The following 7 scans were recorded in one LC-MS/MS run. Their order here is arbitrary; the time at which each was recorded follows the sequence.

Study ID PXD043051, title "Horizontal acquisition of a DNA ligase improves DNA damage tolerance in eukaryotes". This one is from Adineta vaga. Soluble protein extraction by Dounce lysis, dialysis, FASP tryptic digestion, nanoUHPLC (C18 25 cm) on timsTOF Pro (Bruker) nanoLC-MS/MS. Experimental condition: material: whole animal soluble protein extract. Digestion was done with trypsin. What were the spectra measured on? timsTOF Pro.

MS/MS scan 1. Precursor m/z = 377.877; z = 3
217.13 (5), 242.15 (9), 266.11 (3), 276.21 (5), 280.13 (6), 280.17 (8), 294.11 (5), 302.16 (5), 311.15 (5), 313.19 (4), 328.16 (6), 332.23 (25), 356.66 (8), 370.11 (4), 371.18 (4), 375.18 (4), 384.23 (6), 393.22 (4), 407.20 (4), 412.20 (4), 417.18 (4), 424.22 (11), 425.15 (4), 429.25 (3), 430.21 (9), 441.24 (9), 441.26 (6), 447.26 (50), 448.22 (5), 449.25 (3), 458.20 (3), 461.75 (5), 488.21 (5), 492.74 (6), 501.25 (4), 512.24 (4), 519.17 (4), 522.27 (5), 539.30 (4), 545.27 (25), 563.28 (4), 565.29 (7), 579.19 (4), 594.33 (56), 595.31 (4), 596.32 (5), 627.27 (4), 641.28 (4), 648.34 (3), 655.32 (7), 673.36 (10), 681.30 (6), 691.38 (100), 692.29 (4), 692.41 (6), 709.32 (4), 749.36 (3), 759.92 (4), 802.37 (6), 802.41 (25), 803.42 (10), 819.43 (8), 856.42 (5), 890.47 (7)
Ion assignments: y3 = 332.23, y4 = 447.26, y5 = 594.33, y6 = 691.38, y7 = 819.43, y8 = 890.47, b2 = 242.15, b3 = 313.19, b4 = 441.24, y4-H2O = 429.25, y6-H2O = 673.36, y7-NH3 = 802.41, y9-NH3++ = 501.25, b4-NH3 = 424.22, internal QAQ = 328.16, internal FDGK = 448.22, internal PFDGK = 545.27
Peptide call: LQAQPFDGKK
P(correct): 0.99
Other contenders: none found
RT: 12.0 min

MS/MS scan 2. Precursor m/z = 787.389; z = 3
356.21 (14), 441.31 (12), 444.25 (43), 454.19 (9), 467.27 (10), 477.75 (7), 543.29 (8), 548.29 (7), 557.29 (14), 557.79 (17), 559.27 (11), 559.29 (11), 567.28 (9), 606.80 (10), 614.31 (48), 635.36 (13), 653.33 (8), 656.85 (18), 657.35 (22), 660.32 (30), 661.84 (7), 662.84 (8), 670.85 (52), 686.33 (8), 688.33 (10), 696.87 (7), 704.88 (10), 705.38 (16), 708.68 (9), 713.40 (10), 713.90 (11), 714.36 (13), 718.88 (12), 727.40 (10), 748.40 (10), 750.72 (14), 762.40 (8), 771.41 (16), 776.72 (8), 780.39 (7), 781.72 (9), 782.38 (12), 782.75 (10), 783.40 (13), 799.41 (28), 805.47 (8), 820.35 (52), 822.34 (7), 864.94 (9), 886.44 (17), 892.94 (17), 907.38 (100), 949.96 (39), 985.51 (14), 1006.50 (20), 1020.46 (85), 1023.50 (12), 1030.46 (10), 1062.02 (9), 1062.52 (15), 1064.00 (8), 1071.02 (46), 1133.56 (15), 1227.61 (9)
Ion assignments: y4 = 444.25, y5 = 559.27, y6 = 660.32, y7 = 820.35, y8 = 907.38, y8++ = 454.19, y9 = 1020.46, y10 = 1133.56, y10++ = 567.28, y12++ = 688.33, y18++ = 1023.50, b5 = 686.33, b6 = 799.41, b7 = 886.44, b8 = 985.51, b9++ = 557.29, b10 = 1227.61, b10++ = 614.31, b11++ = 670.85, b12++ = 727.40, b6-NH3 = 782.38, b9-H2O++ = 548.29, b11-H2O++ = 661.84, b12-NH3++ = 718.88, b13-NH3++ = 762.40, b15-NH3++ = 892.94, b16-H2O++ = 949.96, a6 = 771.41, precursor-NH3+++ = 781.72, b9++ isotope = 557.79
Peptide call: WKNEQLSVQNILSC(+57.02)TDPEAK
P(correct): 0.99
Other contenders: none found
RT: 64.8 min

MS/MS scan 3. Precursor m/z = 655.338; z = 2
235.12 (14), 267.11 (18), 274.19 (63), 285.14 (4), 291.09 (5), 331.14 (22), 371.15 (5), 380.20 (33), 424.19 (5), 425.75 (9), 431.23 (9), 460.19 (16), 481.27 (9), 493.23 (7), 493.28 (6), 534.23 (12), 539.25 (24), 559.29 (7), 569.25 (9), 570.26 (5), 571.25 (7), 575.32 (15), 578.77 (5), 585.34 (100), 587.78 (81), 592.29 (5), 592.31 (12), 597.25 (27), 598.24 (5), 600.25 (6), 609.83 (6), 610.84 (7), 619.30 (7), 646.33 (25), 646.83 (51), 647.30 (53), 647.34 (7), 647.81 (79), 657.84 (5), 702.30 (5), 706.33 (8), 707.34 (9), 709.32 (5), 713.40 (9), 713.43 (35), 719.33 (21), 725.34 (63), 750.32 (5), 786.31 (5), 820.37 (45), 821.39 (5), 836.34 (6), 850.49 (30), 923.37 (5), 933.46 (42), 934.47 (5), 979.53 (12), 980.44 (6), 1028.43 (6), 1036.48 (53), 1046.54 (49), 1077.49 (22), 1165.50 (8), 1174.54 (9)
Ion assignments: y2 = 274.19, y5 = 585.34, y6 = 713.43, y7 = 850.49, y7++ = 425.75, y8 = 979.53, y10++ = 575.32, b3 = 331.14, b4 = 460.19, b5 = 597.25, b6 = 725.34, b9 = 1036.48, y8-H2O++ = 481.27, a5 = 569.25, precursor-NH3++ = 646.83, internal EH = 267.11, internal IEH = 380.20
Peptide call: C(+57.02)GIEHKPVDVR
P(correct): 0.99
Other contenders: none found
RT: 10.5 min

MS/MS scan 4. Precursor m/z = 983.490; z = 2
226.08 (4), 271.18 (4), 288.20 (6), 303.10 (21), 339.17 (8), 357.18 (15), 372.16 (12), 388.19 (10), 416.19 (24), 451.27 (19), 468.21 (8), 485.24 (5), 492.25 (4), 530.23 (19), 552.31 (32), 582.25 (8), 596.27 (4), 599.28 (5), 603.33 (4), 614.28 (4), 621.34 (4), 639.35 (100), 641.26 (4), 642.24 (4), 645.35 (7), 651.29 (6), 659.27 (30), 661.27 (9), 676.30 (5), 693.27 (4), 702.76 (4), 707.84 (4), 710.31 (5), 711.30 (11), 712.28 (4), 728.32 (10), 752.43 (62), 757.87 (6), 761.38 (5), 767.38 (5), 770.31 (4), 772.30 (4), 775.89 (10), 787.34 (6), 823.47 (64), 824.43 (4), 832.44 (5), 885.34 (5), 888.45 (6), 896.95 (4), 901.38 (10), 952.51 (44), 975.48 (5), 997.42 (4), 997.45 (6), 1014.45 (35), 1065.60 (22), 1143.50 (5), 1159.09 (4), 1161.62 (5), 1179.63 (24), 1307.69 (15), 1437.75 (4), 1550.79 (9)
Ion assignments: y2 = 288.20, y3 = 451.27, y4 = 552.31, y5 = 639.35, y6 = 752.43, y7 = 823.47, y8 = 952.51, y9 = 1065.60, y10 = 1179.63, y11 = 1307.69, y13 = 1550.79, y13++ = 775.89, y14++ = 832.44, y15++ = 896.95, b2 = 303.10, b3 = 416.19, b4 = 530.23, b5 = 659.27, b6 = 787.34, b7 = 901.38, b8 = 1014.45, b9 = 1143.50, y2-NH3 = 271.18, y5-H2O = 621.34, y10-H2O = 1161.62, y11-H2O++ = 645.35, y13-NH3++ = 767.38, y15-NH3++ = 888.45, b5-H2O = 641.26, b5-NH3 = 642.24, b6-NH3 = 770.31, b8-NH3 = 997.42, a3 = 388.19, internal EIN-H2O = 339.17, internal EIN = 357.18, internal INEQ = 485.24
Peptide call: (+42.01)-MEINEQNLEALSTYLR
P(correct): 0.99
Other contenders: none found
RT: 96.2 min

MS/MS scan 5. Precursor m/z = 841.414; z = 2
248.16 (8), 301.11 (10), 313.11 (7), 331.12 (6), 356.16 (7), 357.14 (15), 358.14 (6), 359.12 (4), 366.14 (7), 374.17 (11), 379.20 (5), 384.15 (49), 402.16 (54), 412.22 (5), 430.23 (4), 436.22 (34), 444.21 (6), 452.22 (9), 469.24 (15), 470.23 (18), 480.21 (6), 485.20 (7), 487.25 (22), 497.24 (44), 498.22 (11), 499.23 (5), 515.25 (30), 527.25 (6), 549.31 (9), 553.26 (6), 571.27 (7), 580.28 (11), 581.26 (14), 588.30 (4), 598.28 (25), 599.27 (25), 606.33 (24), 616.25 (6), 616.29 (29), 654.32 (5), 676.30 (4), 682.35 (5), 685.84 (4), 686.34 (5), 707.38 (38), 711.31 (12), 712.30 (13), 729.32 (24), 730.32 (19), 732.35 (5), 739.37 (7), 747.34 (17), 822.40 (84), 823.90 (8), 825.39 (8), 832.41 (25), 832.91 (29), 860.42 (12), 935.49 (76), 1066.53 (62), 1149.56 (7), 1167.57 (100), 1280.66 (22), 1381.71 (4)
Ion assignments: y2 = 248.16, y3 = 379.20, y4 = 436.22, y5 = 549.31, y6 = 606.33, y7 = 707.38, y8 = 822.40, y9 = 935.49, y10 = 1066.53, y11 = 1167.57, y12 = 1280.66, y13 = 1381.71, b3 = 301.11, b4 = 402.16, b5 = 515.25, b6 = 616.29, b7 = 747.34, b8 = 860.42, y11-H2O = 1149.56, y13-H2O++ = 682.35, y14-H2O++ = 739.37, b4-H2O = 384.15, b5-H2O = 497.24, b5-NH3 = 498.22, b6-H2O = 598.28, b6-NH3 = 599.27, b7-H2O = 729.32, a4 = 374.17, a5 = 487.25, precursor-H2O++ = 832.41, precursor-NH3++ = 832.91, internal DNT-H2O = 313.11, internal DNT = 331.12, internal NTLT = 430.23
Peptide call: ADNTLTMIDTGIGMTK
P(correct): 0.99
Other contenders: none found
RT: 68.1 min

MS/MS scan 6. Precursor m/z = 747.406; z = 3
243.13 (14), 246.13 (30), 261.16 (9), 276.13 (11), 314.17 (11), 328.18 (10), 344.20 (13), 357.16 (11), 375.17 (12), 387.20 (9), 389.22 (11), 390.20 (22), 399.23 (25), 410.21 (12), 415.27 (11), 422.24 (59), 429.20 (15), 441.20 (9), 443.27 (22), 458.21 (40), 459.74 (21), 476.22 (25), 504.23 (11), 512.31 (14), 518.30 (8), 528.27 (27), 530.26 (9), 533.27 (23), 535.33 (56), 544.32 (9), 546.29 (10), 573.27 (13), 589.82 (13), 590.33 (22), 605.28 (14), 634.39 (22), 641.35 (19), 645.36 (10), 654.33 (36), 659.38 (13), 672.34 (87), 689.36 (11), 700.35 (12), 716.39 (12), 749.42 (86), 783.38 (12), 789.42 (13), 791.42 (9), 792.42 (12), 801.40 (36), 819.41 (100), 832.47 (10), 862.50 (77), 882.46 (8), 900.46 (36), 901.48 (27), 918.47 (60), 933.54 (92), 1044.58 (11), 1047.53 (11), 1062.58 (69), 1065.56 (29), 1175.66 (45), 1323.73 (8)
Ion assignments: y3 = 422.24, y4 = 535.33, y5 = 634.39, y6 = 749.42, y7 = 862.50, y8 = 933.54, y9 = 1062.58, y10 = 1175.66, b3 = 375.17, b4 = 476.22, b5 = 573.27, b6 = 672.34, b7 = 819.41, b8 = 918.47, y4-NH3 = 518.30, y9-H2O = 1044.58, b3-H2O = 357.16, b4-H2O = 458.21, b6-H2O = 654.33, b7-H2O = 801.40, b8-H2O = 900.46, b9-H2O = 1047.53, a2 = 246.13, internal LE = 243.13, internal FQ = 276.13, internal LEA = 314.17, internal PVF = 344.20, internal LFQ = 389.22, internal FLE = 390.20, internal TTPV = 399.23, internal EAID = 429.20, internal PVFV = 443.27, internal PVFVF = 590.33
Peptide call: C(+57.02)ITTPVFVFLEAIDVLFQK
P(correct): 0.99
Other contenders: none found
RT: 103.9 min

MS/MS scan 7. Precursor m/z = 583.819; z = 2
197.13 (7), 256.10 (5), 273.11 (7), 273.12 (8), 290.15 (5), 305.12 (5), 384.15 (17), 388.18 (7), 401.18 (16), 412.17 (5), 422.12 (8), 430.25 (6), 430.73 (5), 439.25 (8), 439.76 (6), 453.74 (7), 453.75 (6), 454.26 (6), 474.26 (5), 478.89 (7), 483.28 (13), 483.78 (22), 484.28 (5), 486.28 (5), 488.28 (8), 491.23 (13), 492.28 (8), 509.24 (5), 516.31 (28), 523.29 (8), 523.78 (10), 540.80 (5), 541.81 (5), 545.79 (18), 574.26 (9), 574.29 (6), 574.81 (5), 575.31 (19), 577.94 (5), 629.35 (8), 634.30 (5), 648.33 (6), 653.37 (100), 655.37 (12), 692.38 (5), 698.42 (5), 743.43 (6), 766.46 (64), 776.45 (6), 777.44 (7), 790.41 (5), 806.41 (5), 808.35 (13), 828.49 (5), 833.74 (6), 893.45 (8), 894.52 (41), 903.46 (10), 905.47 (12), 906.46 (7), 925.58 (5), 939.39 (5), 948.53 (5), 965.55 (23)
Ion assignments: y4 = 516.31, y5 = 653.37, y6 = 766.46, y7 = 894.52, y8 = 965.55, y8++ = 483.28, b3 = 273.12, b4 = 401.18, b8 = 893.45, y7-NH3++ = 439.25, y8-NH3 = 948.53, b4-NH3 = 384.15, b6-NH3 = 634.30, precursor-H2O++ = 574.81, precursor-NH3++ = 575.31
Peptide call: SNAQLHELVR
P(correct): 0.99
Other contenders: none found
RT: 16.8 min